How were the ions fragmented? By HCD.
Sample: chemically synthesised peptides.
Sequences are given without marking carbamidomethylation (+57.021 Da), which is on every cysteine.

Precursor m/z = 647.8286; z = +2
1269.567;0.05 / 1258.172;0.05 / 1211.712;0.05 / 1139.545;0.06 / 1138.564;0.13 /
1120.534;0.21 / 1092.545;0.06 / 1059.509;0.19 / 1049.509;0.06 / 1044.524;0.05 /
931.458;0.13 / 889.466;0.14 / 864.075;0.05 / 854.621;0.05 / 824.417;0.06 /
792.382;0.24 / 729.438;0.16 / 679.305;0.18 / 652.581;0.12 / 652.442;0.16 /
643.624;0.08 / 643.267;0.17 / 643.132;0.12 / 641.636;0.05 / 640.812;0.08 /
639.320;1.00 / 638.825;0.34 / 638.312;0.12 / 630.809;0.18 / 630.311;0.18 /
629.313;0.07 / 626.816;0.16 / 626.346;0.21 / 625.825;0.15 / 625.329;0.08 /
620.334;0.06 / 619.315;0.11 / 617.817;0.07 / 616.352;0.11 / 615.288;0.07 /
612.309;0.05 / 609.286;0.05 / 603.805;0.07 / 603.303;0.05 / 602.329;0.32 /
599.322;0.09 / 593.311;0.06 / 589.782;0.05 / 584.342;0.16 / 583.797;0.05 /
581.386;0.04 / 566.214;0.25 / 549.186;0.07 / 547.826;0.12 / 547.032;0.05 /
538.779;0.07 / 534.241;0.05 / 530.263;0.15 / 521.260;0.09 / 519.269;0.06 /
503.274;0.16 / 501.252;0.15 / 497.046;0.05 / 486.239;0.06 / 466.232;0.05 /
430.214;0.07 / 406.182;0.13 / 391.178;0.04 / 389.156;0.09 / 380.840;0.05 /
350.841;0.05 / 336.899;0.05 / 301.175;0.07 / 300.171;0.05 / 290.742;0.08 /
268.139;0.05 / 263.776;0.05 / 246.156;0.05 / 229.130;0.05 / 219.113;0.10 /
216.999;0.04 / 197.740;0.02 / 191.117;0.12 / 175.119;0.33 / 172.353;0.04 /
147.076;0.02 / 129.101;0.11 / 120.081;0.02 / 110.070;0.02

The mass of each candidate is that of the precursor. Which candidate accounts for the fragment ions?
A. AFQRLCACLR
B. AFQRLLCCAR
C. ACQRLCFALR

Answer: B
Matched b and y ions stand at 10 for A, 15 for B and 4 for C.

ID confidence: 99%
Peak identities: immonium F = 120.081 | y1 = 175.119 | a2 = 191.117 | b2 = 219.113 | y2-NH3 = 229.130 | y2 = 246.156 | b5-NH3++ = 300.171 | y3-NH3 = 389.156 | y3 = 406.182 | y7-NH3++ = 466.232 | b4-NH3 = 486.239 | b4 = 503.274 | y8-NH3++ = 530.263 | y8++ = 538.779 | y4-NH3 = 549.186 | y4 = 566.214 | b5-NH3 = 599.322 | y9-NH3++ = 603.805 | y9++ = 612.309 | b5 = 616.352 | parent-H2O++ = 638.825 | parent-NH3++ = 639.320 | y5 = 679.305 | b6 = 729.438 | y6 = 792.382 | b7 = 889.466 | y7-NH3 = 931.458 | b8 = 1049.509 | y8-NH3 = 1059.509 | a9 = 1092.545 | b9 = 1120.534